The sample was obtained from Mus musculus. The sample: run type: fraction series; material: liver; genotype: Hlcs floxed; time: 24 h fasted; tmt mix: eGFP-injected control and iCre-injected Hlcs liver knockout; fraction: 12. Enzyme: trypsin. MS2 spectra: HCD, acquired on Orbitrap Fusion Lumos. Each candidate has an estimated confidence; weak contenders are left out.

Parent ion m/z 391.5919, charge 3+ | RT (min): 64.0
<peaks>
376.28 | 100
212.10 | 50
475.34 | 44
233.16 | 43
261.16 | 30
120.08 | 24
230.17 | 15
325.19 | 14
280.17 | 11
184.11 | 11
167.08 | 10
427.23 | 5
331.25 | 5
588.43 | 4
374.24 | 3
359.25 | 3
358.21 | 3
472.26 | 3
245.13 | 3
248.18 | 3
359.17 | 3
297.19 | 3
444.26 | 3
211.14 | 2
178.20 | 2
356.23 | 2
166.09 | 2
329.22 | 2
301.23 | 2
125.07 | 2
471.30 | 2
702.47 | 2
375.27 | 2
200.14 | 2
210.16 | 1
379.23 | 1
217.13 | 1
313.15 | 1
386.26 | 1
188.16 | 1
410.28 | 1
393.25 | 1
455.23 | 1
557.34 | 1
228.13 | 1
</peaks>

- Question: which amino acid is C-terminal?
  The residue is lysine (K).

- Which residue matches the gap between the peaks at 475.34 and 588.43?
  With a residue mass of 113.08, leucine or isoleucine (L/I) matches the gap of 113.09.

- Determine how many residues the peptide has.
  Number of residues: 8.

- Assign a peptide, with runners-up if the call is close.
  FIIPNIVK(+229.16)
Confidence: secure, 99%

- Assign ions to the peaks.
  120.08 imm(F)
184.11 internal PN-CO
200.14 internal NI-CO
211.14 internal IP
212.10 internal PN
228.13 internal NI
230.17 cleaved tag
233.16 a2+
261.16 b2+
325.19 internal IPN
356.23 b3-H2O+
359.25 y1-NH3+
374.24 b3+
376.28 y1+
471.30 b4+
475.34 y2+
588.43 y3+
702.47 y4+

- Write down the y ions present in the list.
  y1, y2, y3 and y4.

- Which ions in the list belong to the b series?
  b2, b3 and b4.